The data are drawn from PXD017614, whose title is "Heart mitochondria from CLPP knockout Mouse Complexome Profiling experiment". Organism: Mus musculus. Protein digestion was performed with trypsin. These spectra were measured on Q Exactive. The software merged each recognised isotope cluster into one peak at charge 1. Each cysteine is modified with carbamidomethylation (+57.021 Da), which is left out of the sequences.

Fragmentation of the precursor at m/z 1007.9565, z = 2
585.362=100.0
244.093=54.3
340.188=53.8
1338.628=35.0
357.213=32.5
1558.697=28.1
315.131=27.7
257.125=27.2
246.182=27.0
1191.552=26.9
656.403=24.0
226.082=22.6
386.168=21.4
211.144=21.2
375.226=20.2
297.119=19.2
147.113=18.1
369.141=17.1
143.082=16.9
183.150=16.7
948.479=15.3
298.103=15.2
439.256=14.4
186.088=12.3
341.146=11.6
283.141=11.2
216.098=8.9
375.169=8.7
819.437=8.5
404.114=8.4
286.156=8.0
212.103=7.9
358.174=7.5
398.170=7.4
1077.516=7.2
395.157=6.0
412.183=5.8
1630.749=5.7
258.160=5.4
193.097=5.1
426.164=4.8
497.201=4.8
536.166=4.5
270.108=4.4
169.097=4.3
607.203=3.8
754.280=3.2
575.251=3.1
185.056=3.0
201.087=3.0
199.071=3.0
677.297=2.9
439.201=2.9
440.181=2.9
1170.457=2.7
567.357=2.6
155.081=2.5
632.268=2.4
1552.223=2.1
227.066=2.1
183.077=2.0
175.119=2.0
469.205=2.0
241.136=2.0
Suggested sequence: AANEAGYFNEEM(+31.99)APIEVK
Estimated probability: 0.90
Theoretical neutral mass: 2013.8990 Da | Explained intensity: 79% | Cleavages seen: 13 of 17 | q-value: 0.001 | Neutral mass: 2013.898 Da | Order not shown by the fragments: A5-Y7, P14-I15
Assignments:
585.362=100.0 [y5]
244.093=54.3 [int NE]
340.188=53.8 [int PIE]
1338.628=35.0 [y11]
357.213=32.5 [y3-H2O]
1558.697=28.1 [?]
315.131=27.7 [int ANE]
257.125=27.2 [b3]
246.182=27.0 [y2]
1191.552=26.9 [y10]
656.403=24.0 [y6]
226.082=22.6 [int NE-H2O]
386.168=21.4 [b4]
211.144=21.2 [int PI]
375.226=20.2 [y3]
297.119=19.2 [int ANE-H2O]
147.113=18.1 [y1]
369.141=17.1 [b4-NH3]
143.082=16.9 [b2]
183.150=16.7 [int PI-CO]
948.479=15.3 [y8]
298.103=15.2 [?]
439.256=14.4 [int PIEV]
186.088=12.3 [int AN]
341.146=11.6 [?]
283.141=11.2 [?]
216.098=8.9 [int NE-CO]
375.169=8.7 [?]
819.437=8.5 [y7]
404.114=8.4 [?]
286.156=8.0 [?]
212.103=7.9 [?]
358.174=7.5 [a4]
398.170=7.4 [?]
1077.516=7.2 [y9]
395.157=6.0 [?]
412.183=5.8 [?]
1630.749=5.7 [?]
258.160=5.4 [?]
193.097=5.1 [?]
426.164=4.8 [?]
497.201=4.8 [b6-NH3]
536.166=4.5 [int NEEM(+31.99)]
270.108=4.4 [?]
169.097=4.3 [int AP]
607.203=3.8 [?]
754.280=3.2 [?]
575.251=3.1 [?]
185.056=3.0 [?]
201.087=3.0 [int EA]
199.071=3.0 [?]
677.297=2.9 [b7]
439.201=2.9 [int AGYF]
440.181=2.9 [b5-NH3]
1170.457=2.7 [?]
567.357=2.6 [y5-H2O]
155.081=2.5 [?]
632.268=2.4 [?]
1552.223=2.1 [?]
227.066=2.1 [?]
183.077=2.0 [int EA-H2O]
175.119=2.0 [?]
469.205=2.0 [?]
241.136=2.0 [?]